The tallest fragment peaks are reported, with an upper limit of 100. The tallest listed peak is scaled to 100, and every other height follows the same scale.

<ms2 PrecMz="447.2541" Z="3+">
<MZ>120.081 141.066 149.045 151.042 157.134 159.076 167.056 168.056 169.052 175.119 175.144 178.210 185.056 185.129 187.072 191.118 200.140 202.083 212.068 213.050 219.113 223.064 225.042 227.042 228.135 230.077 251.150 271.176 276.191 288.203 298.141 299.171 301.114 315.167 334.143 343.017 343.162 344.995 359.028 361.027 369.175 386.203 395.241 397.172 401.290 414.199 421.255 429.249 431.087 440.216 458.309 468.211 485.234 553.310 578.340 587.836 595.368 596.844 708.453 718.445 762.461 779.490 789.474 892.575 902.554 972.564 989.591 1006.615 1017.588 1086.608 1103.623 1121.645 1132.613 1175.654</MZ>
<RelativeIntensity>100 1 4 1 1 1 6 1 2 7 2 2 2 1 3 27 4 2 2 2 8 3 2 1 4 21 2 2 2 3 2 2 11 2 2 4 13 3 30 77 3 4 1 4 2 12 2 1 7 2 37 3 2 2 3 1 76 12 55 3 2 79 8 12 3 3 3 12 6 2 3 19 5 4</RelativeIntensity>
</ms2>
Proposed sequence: FADNLALHGLLR
Estimated probability: 99%
Modifications: none | Theoretical neutral mass: 1338.7408 Da | Precursor mass error: -0.3 ppm | Intensity explained: 72% | Bonds covered: 11 of 11 | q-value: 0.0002 | Source protein: Glycerophosphodiester phosphodiesterase 1 isoform X1 (LOC113492359, A0A7E5VBH1) | Protein positions: 283-294 | Species: Trichoplusia ni | Precursor neutral mass: 1338.740 Da | Order taken from the database: none
Fragment annotation:
120.081	imm(F)
779.490	y7
595.368	y5
708.453	y6
458.309	y4
191.118	a2
230.077	int DN
1121.645	y10
343.162	int DNL
1006.615	y9
892.575	y8
596.844	y11++
414.199	int ADNL
301.114	int ADN
219.113	b2
175.119	y1
1175.654	y11-NH3
200.140	int NL-CO
228.135	int NL
578.340	y5-NH3
187.072	int AD
989.591	y9-NH3
288.203	y2
401.290	y3
299.171	int NLA
271.176	y2-NH3
251.150	int LH
334.143	b3
762.461	y7-NH3
421.255	int LHGL
202.083	int DN-CO
157.134	int LA-CO
185.129	int LA
159.076	int AD-CO
587.836	y11-H2O++

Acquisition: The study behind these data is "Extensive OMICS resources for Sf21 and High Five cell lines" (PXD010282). The study's record names Spodoptera frugiperda and Trichoplusia ni. Recorded for this sample: strain: High Five; material: cells; extract: tryptic peptides, high pH reversed-phase prefractionated; method: MaxQuant Andromeda peak list, HCD FTMS. Enzymatic digestion was performed using trypsin. The software merged each recognised isotope cluster into one peak at charge 1.